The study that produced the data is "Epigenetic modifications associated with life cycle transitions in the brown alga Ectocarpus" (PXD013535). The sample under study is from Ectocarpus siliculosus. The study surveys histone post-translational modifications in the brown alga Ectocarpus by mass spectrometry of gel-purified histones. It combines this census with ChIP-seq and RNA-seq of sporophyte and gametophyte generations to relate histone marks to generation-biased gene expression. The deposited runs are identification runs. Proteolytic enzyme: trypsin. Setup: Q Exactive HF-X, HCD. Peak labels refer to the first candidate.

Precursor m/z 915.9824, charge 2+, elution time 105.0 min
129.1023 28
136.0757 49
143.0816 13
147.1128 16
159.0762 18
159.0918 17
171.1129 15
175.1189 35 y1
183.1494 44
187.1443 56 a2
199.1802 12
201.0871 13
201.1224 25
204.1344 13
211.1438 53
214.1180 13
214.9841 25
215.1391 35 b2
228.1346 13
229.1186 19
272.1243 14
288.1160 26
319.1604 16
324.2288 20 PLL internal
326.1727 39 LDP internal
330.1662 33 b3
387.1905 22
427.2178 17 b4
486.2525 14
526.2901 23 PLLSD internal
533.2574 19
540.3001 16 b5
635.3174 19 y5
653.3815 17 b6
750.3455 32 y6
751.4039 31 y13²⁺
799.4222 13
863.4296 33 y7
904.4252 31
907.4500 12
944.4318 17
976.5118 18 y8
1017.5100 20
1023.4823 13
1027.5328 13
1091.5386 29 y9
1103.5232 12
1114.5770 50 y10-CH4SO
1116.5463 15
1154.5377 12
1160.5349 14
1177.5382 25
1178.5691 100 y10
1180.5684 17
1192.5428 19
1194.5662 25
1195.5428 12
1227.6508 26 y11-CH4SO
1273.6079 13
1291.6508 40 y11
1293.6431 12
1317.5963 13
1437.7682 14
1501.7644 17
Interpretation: TLDPLLSDILDLEM(ox)AR [99%]
PTMs: oxidation on M14
Calculated monoisotopic mass: 1829.9445 Da
Intensity explained: 45%
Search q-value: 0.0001
Protein match: Glutathione reductase (GSR, D8LHC1)
Taxon: Ectocarpus siliculosus
Precursor neutral mass: 1829.950 Da
Stretches of unproven order: T1-L2, L12-A15